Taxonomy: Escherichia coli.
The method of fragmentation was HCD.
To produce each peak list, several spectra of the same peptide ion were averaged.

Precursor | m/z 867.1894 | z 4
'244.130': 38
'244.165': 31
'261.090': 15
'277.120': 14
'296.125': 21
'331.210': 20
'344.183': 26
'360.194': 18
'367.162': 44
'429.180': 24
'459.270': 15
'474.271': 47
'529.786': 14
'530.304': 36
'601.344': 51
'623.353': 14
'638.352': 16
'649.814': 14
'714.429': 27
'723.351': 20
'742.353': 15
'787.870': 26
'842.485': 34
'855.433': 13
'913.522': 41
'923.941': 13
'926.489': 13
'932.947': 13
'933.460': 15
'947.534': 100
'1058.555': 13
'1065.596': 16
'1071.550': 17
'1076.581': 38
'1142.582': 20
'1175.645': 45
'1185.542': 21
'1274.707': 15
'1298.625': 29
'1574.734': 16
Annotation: 244.165 [y(2)], 623.353 [y(5)], 947.534 [y(8)], 474.271 [y(8) 2+], 1076.581 [y(9)], 1175.645 [y(10)], 1274.707 [y(11)], 1142.582 [y(20) 2+], 296.125 [b(3)], 367.162 [b(4)], 529.786 [y(9)-H2O 2+], 344.183 [int(ETL)]
Sequences that fit:
#1 E(-18.01)SPAM(+15.99)EIAELIAQWHSGETLVVEPNIHELPK: probable, 90%
Formula: C155H241N39O49S